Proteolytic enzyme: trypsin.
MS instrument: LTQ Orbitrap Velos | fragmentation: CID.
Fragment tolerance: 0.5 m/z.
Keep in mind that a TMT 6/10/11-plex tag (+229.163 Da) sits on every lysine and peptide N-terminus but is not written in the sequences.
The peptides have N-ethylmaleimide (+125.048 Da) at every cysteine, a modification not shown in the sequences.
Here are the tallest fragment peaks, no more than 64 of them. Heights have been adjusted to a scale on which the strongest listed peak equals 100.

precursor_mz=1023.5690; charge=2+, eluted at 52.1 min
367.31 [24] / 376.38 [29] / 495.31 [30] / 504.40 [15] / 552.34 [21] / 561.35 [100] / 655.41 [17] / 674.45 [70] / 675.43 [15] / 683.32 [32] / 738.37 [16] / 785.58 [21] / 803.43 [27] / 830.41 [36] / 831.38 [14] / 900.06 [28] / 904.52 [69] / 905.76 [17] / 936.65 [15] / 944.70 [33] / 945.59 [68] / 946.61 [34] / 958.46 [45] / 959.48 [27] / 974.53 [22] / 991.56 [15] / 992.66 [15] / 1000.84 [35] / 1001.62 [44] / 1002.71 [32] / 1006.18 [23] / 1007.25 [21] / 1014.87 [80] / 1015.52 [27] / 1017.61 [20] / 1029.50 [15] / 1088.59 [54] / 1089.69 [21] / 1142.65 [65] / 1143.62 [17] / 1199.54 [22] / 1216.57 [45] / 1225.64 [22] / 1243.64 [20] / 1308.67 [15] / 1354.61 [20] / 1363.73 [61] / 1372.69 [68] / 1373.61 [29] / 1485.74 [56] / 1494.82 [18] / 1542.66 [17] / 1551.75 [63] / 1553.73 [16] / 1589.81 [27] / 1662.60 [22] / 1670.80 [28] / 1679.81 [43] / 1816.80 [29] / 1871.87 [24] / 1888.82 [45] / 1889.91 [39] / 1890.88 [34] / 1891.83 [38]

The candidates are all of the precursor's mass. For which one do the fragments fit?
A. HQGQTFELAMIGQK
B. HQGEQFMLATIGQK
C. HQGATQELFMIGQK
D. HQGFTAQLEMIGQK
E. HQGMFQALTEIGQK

E
Ion matches (b and y): 14 for A, 16 for B, 14 for C, 14 for D and 26 for E.

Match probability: 0.99
Labelled peaks: b1 = 367.31; y1 = 376.38; b2 = 495.31; y2 = 504.40; b3 = 552.34; y3 = 561.35; a4 = 655.41; y4 = 674.45; y4 13C = 675.43; b4 = 683.32; y5 = 803.43; b5 = 830.41; b5 13C = 831.38; y6 = 904.52; b6 = 958.46; b6 13C = 959.48; precursor-H2O²⁺ = 1014.87; precursor-NH3²⁺ = 1015.52; y7 = 1017.61; b7 = 1029.50; y8 = 1088.59; y8 13C = 1089.69; b8 = 1142.65; b8 13C = 1143.62; y9 = 1216.57; b9-H2O = 1225.64; b9 = 1243.64; b10-H2O = 1354.61; y10 = 1363.73; b10 = 1372.69; b10 13C = 1373.61; b11 = 1485.74; y11 = 1494.82; b12 = 1542.66; y12 = 1551.75; b13 = 1670.80; y13 = 1679.81